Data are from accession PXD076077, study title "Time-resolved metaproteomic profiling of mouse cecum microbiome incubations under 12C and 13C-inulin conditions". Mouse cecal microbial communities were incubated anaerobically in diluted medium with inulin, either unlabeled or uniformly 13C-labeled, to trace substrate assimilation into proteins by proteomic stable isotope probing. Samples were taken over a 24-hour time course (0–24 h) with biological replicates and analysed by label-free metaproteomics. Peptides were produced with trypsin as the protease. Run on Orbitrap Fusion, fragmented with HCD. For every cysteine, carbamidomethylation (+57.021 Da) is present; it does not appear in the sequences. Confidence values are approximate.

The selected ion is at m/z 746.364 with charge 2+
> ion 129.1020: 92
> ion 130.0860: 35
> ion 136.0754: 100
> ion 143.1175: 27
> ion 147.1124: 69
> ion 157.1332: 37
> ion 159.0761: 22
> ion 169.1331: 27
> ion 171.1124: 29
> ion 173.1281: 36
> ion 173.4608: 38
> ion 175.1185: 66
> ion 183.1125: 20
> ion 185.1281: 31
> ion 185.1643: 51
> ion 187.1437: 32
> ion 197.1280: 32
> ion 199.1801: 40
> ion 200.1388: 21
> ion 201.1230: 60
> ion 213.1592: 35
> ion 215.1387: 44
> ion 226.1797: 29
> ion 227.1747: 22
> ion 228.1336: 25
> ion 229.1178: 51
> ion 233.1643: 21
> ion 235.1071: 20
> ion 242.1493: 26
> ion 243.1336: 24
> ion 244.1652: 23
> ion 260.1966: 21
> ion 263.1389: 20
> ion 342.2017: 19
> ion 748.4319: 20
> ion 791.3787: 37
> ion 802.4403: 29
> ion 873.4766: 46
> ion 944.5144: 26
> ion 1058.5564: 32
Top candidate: ASSGMNAAESIVQAR, fairly high, 90%
Modified residues: none; Observed mass: 1490.713 Da; Order not shown by the fragments: A1-S2, S3-M5, E9-A14
Explained peaks:
- 175.1185: y(1)
- 802.4403: y(7)
- 873.4766: y(8)
- 944.5144: y(9)
- 1058.5564: y(10)
- 159.0761: b(2)